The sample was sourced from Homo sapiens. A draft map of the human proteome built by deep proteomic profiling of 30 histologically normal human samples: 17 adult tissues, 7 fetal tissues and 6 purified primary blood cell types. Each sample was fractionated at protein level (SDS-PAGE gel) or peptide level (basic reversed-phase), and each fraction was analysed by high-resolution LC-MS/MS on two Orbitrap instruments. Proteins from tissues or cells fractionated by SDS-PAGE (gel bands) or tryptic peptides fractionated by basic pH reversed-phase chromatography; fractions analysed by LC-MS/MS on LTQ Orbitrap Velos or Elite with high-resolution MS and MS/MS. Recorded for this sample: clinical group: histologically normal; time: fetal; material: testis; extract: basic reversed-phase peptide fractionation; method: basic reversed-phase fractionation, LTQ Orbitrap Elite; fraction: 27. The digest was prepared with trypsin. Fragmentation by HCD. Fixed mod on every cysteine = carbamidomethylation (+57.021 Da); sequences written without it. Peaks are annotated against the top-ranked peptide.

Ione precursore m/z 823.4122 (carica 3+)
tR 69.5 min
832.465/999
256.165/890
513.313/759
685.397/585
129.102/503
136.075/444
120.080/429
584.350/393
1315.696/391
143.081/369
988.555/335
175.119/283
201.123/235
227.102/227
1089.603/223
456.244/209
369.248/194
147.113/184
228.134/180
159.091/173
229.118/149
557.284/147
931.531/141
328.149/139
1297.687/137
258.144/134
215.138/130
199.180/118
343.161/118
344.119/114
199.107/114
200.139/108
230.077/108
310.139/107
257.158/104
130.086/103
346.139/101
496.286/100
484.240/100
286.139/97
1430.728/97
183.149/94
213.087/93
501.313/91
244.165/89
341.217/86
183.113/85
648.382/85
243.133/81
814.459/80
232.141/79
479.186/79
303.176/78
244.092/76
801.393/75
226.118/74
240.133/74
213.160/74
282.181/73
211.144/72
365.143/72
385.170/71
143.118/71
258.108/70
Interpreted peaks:
175.119: y1+
232.141: y2+
303.176: y3+
513.313: y5+
257.158: y5++
584.350: y6+
685.397: y7+
832.465: y8+
931.531: y9+
988.555: y10+
1089.603: y11+
1315.696: y13+
1430.728: y14+
143.081: b1+
256.165: b2+
369.248: b3+
496.286: y5-NH3+
814.459: y8-H2O+
1297.687: y13-H2O+
183.149: int PL-CO
199.107: int PE-CO
200.139: int LN-CO
211.144: int PL
213.087: int DP
227.102: int PE
228.134: int LN
230.077: int ND
240.133: int TGV-H2O
258.144: int TGV
282.181: int APL
310.139: int PET-H2O
328.149: int PET
341.217: int LLN
343.161: int LND
344.119: int NDGG
385.170: int PETG
456.244: int LLND
484.240: int PETGV
120.080: imm. F
136.075: imm. Y
Candidates:
1) [+43.0058]-VLLNDGGYYDPETGVFTAPLAGR, high
Molecular formula: C111H166N28O36 | Calculated mass: 2467.2020 Da | Cleavages seen: 15 of 22 | Source protein: EMILIN-1 (EMILIN1, Q9Y6C2) | Residues the ladder does not order: N4-Y9, P11-E12, P19-L20